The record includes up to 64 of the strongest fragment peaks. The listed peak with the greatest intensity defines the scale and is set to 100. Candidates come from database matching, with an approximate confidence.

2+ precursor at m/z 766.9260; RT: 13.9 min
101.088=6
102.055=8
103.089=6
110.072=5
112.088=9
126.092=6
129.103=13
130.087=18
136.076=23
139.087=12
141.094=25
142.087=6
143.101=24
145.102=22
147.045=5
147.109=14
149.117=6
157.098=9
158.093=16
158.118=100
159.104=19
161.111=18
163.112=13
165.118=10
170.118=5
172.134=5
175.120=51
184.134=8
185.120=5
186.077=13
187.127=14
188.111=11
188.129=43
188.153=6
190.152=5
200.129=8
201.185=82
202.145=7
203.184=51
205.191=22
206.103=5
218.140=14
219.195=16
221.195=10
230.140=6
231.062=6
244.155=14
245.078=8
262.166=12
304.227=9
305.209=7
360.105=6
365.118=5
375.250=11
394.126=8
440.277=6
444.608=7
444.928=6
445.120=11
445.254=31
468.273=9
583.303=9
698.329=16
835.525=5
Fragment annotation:
- 102.055: immonium E
- 112.088: immonium R-17
- 136.076: immonium Y
- 158.093: y1-17
- 175.120: y1
- 305.209: intact tag
- 440.277: a1
- 468.273: b1
- 583.303: b2
- 698.329: b3
- 835.525: y4
Plausible peptides:
- [+304.2054]-YDDEVK[+304.2054]R 0.90
Mods: an iTRAQ 8-plex tag on the N-terminus and an iTRAQ 8-plex tag on K6
Calculated monoisotopic mass: 1531.8456 Da
Explained intensity: 16%
Bonds covered: 4 of 6
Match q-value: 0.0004
Precursor neutral mass: 1531.837 Da
Residues the ladder does not order: E4-K6

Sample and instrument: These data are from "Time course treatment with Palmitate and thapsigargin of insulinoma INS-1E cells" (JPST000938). Sample species: Rattus rattus. The sample: material: INS-1E insulinoma cells; strain: INS-1E. For digestion, trypsin was used. Acquisition details: instrument LTQ Orbitrap Velos, fragmentation HCD.